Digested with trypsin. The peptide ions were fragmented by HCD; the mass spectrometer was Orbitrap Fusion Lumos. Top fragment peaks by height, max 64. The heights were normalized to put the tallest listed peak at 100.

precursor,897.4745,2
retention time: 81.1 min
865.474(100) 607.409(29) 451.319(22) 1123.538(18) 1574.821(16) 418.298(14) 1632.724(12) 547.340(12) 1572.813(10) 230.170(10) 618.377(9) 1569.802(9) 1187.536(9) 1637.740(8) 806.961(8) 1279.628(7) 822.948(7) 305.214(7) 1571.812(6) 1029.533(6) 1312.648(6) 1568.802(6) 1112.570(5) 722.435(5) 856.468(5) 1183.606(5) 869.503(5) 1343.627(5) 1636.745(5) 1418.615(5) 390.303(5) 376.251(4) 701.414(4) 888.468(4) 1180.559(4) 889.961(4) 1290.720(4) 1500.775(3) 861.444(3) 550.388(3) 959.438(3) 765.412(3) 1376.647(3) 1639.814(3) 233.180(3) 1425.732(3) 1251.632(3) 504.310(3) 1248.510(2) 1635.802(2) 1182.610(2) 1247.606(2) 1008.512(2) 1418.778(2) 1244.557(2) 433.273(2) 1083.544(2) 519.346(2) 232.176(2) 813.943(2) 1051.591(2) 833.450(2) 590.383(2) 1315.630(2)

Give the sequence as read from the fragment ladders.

A neutral mass of 1792.934 Da follows from the precursor at m/z 897.4745 with charge 2+.

y series from the C-terminal end, starting value H2O + H+ (19.018):
y1 451.319: +432.301 = K(+304.21)
y2 550.388: +99.069 = V
y3 607.409: +57.021 = G
y4 722.435: +115.026 = D
y5 869.503: +147.068 = F
y6 1029.533: +160.030 = C(+57.02)
y8 1247.606: +218.073 = possibly A + M(+15.99), or M + S (order not shown)
y9 1376.647: +129.041 = E
Interval from the last y ion to the full peptide (MH+): 417.29 = L/I with the terminal +304.21

b series, reading in from the N-terminus, initial value a proton (1.007):
b1 418.298: +417.291 = L/I with the terminal +304.21
b2 547.340: +129.042 = E
b3 618.377: +71.037 = A
b4 765.412: +147.035 = M(+15.99)
b(n) 1187.536: +422.124 = an unresolved gap
b(n) 1244.557: +57.021 = G
b(n) 1343.627: +99.070 = V
Delta (MH+ - H2O - last b): 432.30 = K(+304.21)

The match is [TMTpro]-LEAM[Oxidation]C[Carbamidomethyl]FDGVK[TMTpro] (calculated mass 1792.935 Da). The mass differences alone cannot distinguish L from I.

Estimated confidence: firm
Ions assigned:
305.214 → tag ion
390.303 → a1
418.298 → b1
451.319 → y1
519.346 → a2
547.340 → b2
550.388 → y2
590.383 → a3
607.409 → y3
618.377 → b3
701.414 → b4-CH4SO
722.435 → y4
765.412 → b4
861.444 → b5-CH4SO
865.474 → p-CH4SO++
869.503 → y5
888.468 → p-H2O++
1008.512 → b6-CH4SO
1029.533 → y6
1112.570 → y7-CH4SO
1123.538 → b7-CH4SO
1180.559 → b8-CH4SO
1183.606 → y8-CH4SO
1187.536 → b7
1244.557 → b8
1247.606 → y8
1279.628 → b9-CH4SO
1312.648 → y9-CH4SO
1315.630 → a9
1343.627 → b9
1376.647 → y9